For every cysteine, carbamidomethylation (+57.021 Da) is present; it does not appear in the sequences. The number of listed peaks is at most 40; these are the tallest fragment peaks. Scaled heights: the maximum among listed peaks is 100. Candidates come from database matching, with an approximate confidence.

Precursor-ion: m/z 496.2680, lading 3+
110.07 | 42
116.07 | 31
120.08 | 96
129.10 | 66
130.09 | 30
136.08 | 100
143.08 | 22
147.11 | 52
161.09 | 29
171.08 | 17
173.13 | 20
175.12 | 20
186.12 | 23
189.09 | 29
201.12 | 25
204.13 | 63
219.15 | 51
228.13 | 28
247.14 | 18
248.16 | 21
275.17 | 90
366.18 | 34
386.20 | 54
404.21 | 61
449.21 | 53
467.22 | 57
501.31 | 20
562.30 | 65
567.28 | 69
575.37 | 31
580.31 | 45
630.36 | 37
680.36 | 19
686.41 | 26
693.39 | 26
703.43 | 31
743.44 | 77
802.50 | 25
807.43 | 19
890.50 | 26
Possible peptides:
1. DIHTILNLYEAGK 0.99
Chemical formula: C67H107N17O21; Monoisotopic mass: 1485.7827 Da; Precursor mass error: -0.4 ppm; Share of listed intensity explained: 62%; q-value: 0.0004; Measured neutral mass: 1485.782 Da
Annotated peaks:
110.07 | 42 imm. H
116.07 | 31 n/a
120.08 | 96 n/a
129.10 | 66 y1-H2O+
130.09 | 30 y1-NH3+
136.08 | 100 imm. Y
143.08 | 22 n/a
147.11 | 52 y1+
161.09 | 29 n/a
171.08 | 17 n/a
173.13 | 20 n/a
175.12 | 20 n/a
186.12 | 23 y2-H2O+
189.09 | 29 n/a
201.12 | 25 a2+
204.13 | 63 y2+
219.15 | 51 n/a
228.13 | 28 LN internal
247.14 | 18 n/a
248.16 | 21 n/a
275.17 | 90 y3+
366.18 | 34 b3+
386.20 | 54 y4-H2O+
404.21 | 61 y4+
449.21 | 53 b4-H2O+
467.22 | 57 b4+
501.31 | 20 n/a
562.30 | 65 b5-H2O+
567.28 | 69 y5+
575.37 | 31 n/a
580.31 | 45 b5+
630.36 | 37 n/a
680.36 | 19 y6+
686.41 | 26 n/a
693.39 | 26 b6+
703.43 | 31 n/a
743.44 | 77 n/a
802.50 | 25 n/a
807.43 | 19 b7+
890.50 | 26 n/a

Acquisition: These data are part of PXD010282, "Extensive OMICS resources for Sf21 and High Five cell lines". Species listed for the study: Spodoptera frugiperda and Trichoplusia ni. Sample details: strain: Sf21; material: cells; extract: tryptic peptides, high pH reversed-phase prefractionated; method: MaxQuant Andromeda peak list, HCD FTMS. The protease here was trypsin. Processing: isotope clusters collapsed and converted to charge 1; other peaks left as measured.